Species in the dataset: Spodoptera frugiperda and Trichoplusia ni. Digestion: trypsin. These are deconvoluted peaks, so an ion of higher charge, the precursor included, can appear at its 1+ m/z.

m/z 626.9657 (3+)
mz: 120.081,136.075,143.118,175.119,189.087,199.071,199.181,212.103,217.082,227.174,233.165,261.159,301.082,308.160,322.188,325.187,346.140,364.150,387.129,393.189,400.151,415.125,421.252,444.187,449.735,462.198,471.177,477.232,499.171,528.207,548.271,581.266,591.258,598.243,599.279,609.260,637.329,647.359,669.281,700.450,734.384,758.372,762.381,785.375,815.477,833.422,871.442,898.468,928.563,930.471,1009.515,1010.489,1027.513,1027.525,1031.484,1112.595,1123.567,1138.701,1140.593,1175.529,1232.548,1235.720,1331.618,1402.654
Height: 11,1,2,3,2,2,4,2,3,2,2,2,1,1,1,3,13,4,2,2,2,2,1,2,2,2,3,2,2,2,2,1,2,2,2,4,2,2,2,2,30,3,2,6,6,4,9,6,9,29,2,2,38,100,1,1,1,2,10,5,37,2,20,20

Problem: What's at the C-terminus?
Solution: Arginine, symbol R.

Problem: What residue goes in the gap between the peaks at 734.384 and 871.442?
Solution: It works out to 137.058, which fits histidine (H) (residue mass 137.059).

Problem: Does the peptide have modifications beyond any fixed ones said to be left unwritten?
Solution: Yes. Modification entry: carbamidomethylation on C10.

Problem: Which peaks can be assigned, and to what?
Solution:
| m/z | ion |
|---|---|
| 120.08 | F immonium |
| 175.12 | y1 |
| 189.09 | a2 |
| 199.07 | b2-H2O |
| 217.08 | b2 |
| 322.19 | y2 |
| 346.14 | b3-H2O |
| 364.15 | b3 |
| 421.25 | y3 |
| 477.23 | b4 |
| 548.27 | b5 |
| 637.33 | y5 |
| 734.38 | y6 |
| 758.37 | y14^2 |
| 871.44 | y7 |
| 1175.53 | y10 |
| 1232.55 | y11 |
| 1331.62 | y12 |
| 1402.65 | y13 |

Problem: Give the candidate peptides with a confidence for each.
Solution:
1. DTFLAVGGSC(cam)HPSEVFR | 0.99

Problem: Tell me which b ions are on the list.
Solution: b2, b3, b4 and b5.